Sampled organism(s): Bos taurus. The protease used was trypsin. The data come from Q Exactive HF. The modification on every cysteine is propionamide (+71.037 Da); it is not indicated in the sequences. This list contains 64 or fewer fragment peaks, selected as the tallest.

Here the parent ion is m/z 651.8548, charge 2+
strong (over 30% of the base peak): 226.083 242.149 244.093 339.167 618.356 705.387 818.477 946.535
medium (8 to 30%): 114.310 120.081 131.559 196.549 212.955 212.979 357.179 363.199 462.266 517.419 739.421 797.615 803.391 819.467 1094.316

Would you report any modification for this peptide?
No, none.

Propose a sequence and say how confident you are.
{"ENLQLSGVVTSR": "99%"}

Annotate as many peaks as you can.
y3 363.199, y4 462.266, y6 618.356, y7 705.387, y8 818.477, y9 946.535, b2 244.093, b3 357.179, b2-H2O 226.083, b3-H2O 339.167, int LQ 242.149

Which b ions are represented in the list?
b2 and b3.

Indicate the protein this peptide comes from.
Ladinin 1 (LAD1, A0A3S5ZP82), residues 403 to 414.